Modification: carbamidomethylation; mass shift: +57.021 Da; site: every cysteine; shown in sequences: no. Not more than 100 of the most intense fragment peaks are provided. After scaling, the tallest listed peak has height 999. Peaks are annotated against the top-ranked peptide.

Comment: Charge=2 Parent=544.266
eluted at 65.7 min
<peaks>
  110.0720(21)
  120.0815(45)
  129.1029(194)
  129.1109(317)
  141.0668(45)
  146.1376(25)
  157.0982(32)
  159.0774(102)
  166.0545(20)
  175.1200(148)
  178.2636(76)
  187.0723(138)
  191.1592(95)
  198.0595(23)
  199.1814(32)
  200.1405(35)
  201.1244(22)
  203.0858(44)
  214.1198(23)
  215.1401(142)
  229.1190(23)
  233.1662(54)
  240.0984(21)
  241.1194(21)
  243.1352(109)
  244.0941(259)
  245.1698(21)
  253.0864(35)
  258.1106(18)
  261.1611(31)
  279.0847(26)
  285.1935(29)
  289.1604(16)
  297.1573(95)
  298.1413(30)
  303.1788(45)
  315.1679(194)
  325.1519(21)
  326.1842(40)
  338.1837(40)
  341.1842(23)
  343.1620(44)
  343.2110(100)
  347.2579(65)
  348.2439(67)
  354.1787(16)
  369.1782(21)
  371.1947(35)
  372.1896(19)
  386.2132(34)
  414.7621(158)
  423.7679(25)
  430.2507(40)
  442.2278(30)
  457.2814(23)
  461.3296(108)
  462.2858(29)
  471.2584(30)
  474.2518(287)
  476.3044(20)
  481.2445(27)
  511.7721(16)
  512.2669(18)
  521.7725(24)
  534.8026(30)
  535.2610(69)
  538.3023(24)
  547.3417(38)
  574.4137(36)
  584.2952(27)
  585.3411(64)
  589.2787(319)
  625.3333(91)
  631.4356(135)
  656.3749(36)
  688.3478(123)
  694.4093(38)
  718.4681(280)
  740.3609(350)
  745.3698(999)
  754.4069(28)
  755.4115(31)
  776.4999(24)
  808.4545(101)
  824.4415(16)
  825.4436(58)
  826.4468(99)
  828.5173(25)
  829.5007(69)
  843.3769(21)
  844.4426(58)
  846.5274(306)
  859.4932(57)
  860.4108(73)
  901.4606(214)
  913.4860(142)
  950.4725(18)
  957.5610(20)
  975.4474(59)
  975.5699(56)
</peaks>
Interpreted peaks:
159.0774: a2
175.1200: y1
187.0723: b2
214.1198: int(GVG)
244.0941: b3
315.1679: a4
325.1519: b4-H2O
326.1842: y3-NH3
343.1620: b4
343.2110: y3
371.1947: int(VGVD)
442.2278: y9-H2O^2
474.2518: y4
481.2445: b6-H2O
535.2610: precursor-H2O^2
589.2787: y5
688.3478: y6
745.3698: y7
844.4426: y8
901.4606: y9
Ranked matches: {"GEGVGVDMPAR": "confident"}
Modifications: none
Elemental formula: C44H74N14O16S
Share of listed intensity explained: 40%
Bond coverage: 8 of 10
Protein match: 1-deoxy-D-xylulose-5-phosphate synthase (dxs, Q2KBR2)
Protein positions: 480-490
Species: Rhizobium etli
Observed mass: 1086.517 Da
Order not fixed by the main ion series: G1-E2, P9-A10

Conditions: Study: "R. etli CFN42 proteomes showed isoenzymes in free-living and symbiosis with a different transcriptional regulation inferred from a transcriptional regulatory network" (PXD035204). The sample is from Rhizobium etli CFN 42. Sample conditions: strain: CFN42; material: bacteroids from root nodules; setting: symbiosis with Phaseolus vulgaris; time: 18 days post-inoculation. Enzyme: trypsin. The fragmentation method was HCD, and the measurements were made on LTQ.